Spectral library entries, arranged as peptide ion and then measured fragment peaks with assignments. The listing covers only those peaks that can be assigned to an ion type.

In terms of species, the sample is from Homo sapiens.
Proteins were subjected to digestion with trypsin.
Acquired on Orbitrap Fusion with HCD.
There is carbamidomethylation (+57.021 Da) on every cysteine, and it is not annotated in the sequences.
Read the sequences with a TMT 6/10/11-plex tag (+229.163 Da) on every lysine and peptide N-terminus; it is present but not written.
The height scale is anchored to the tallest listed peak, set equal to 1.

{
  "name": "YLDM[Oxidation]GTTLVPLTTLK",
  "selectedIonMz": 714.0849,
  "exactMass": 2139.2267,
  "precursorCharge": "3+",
  "m_z": [183.149, 211.144, 215.139, 230.170, 312.192, 376.275, 442.295, 451.300, 489.360, 506.315, 590.408, 621.345, 691.455, 768.379, 804.540, 825.401, 883.583, 901.592, 908.440, 926.447, 963.502, 1000.663, 1009.486, 1027.497, 1076.581, 1112.583, 1122.569, 1140.580, 1175.651, 1239.650],
  "height": [0.15, 0.10, 0.03, 0.11, 0.05, 0.30, 0.06, 0.08, 0.16, 0.03, 0.20, 0.12, 0.32, 0.08, 0.08, 0.08, 0.05, 1.00, 0.03, 0.07, 0.04, 0.04, 0.25, 0.20, 0.05, 0.03, 0.04, 0.18, 0.07, 0.12],
  "ion": ["PL-CO internal", "PL internal", "TL internal", "tag ion", "PLT internal", "y1", "y6-H2O++", "y6++", "y2", "b2", "y3", "b3", "y4", "b4", "y5", "b5", "y6-H2O", "y6", "b6-H2O", "b6", "b7-CH4SO", "y7", "b7-H2O", "b7", "b8-CH4SO", "a8", "b8-H2O", "b8", "b9-CH4SO", "b9"]
}
Chance of being right: 99%

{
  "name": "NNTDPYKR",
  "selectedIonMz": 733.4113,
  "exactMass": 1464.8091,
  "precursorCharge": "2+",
  "m_z": [175.119, 230.170, 344.213, 396.750, 458.256, 559.304, 618.382, 646.356, 657.306, 674.331, 724.403, 724.901, 775.467, 792.493, 907.520, 1008.569, 1122.609],
  "height": [0.14, 0.12, 0.05, 0.17, 0.03, 0.03, 0.02, 0.03, 0.04, 0.91, 0.07, 0.42, 0.11, 1.00, 0.02, 0.02, 0.03],
  "ion": ["y1", "tag ion", "b1", "y4++", "b2", "b3", "PYK internal", "b7++", "b4-NH3", "b4", "prec-H2O++", "prec-NH3++", "y4-NH3", "y4", "y5", "y6", "y7"]
}
Chance of being right: 99%

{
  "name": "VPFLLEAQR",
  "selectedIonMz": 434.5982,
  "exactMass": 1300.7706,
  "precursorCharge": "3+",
  "m_z": [101.071, 102.055, 120.081, 158.092, 175.119, 200.103, 215.139, 230.170, 243.134, 245.128, 286.151, 301.243, 303.177, 329.238, 357.188, 374.214, 426.291, 485.247, 503.257, 545.365, 573.359, 599.314, 600.338, 616.341, 658.449, 686.443, 729.426, 799.528],
  "height": [0.02, 0.04, 0.02, 0.03, 0.17, 0.05, 0.06, 0.17, 0.06, 0.03, 0.10, 0.14, 0.06, 0.77, 0.05, 0.38, 0.10, 0.09, 0.69, 0.22, 1.00, 0.03, 0.04, 0.59, 0.13, 0.49, 0.10, 0.03],
  "ion": ["immonium Q", "immonium E", "immonium F", "y1-NH3", "y1", "AQ internal", "LE-CO internal", "tag ion", "LE internal", "PF internal", "y2-NH3", "a1", "y2", "b1", "y3-NH3", "y3", "b2", "y4-H2O", "y4", "a3", "b3", "y5-NH3", "PFLLE internal", "y5", "a4", "b4", "y6", "b5"]
}
Chance of being right: 99%

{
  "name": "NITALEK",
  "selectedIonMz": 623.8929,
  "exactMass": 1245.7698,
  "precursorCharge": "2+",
  "m_z": [230.170, 316.218, 344.213, 376.276, 429.302, 457.297, 505.319, 530.348, 540.339, 558.345, 601.389, 611.374, 614.887, 615.383, 618.405, 629.382, 689.441, 714.475, 742.467, 790.488, 843.515, 871.510, 903.572],
  "height": [1.00, 0.11, 0.85, 0.57, 0.35, 0.58, 0.33, 0.04, 0.04, 0.41, 0.07, 0.06, 0.23, 0.56, 0.36, 0.43, 0.45, 0.05, 0.36, 0.92, 0.04, 0.39, 0.35],
  "ion": ["tag ion", "a1", "b1", "y1", "a2", "b2", "y2", "a3", "b3-H2O", "b3", "a4", "b4-H2O", "prec-H2O++", "prec-NH3++", "y3", "b4", "y4", "a5", "b5", "y5", "a6", "b6", "y6"]
}
Chance of being right: 99%